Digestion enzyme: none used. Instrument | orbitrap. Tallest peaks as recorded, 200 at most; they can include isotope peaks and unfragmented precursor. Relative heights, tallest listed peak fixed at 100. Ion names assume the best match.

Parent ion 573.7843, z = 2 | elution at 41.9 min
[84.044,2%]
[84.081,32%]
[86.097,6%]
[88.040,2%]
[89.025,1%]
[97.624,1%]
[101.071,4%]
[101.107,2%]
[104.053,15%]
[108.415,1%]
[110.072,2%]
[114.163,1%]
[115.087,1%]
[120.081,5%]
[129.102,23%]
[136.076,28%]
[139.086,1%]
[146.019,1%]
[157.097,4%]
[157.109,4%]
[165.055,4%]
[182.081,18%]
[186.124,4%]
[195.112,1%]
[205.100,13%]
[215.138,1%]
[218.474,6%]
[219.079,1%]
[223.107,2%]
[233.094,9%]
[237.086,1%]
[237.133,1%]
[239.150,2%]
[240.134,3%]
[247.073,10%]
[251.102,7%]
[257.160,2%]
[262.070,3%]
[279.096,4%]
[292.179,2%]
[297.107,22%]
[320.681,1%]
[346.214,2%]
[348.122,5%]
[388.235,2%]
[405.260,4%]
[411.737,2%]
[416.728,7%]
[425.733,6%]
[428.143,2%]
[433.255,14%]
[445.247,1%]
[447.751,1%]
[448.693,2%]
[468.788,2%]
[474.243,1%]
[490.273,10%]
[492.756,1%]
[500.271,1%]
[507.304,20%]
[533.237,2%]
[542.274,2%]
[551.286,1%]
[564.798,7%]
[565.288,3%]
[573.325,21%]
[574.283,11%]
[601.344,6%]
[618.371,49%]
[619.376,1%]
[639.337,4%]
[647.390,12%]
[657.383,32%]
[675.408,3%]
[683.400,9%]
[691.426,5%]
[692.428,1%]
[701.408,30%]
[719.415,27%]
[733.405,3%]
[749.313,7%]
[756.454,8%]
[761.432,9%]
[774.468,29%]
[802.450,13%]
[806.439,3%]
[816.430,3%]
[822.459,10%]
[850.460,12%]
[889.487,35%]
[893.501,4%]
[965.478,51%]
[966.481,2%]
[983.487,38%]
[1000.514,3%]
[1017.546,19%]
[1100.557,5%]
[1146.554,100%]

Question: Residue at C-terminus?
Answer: Tyrosine (Y).

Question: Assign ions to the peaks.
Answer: y1 = 182.081 | y2 = 297.107 | y3 = 428.143 | b3 = 433.255 | b4 = 490.273 | b5 = 618.371 | b6 = 719.415 | b7 = 850.460 | b7²⁺ = 425.733 | b8 = 965.478 | y2-H2O = 279.096 | b5-NH3 = 601.344 | b6-H2O = 701.408 | b7-H2O²⁺ = 416.728 | b8-H2O²⁺ = 474.243 | a2 = 292.179 | a3 = 405.260 | a6 = 691.426 | a7 = 822.459 | parent = 1146.554 | internal TMD = 348.122 | imm K-NH3 = 84.081 | imm L/I = 86.097 | imm D = 88.040 | imm K = 101.107 | imm M = 104.053 | imm Y = 136.076 | b5+i = 619.376 | a6+i = 692.428 | b8+i = 966.481

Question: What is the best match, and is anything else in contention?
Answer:
1) RYIGKTMDY 99%

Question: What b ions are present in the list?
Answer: b3, b4, b5, b6, b7 and b8.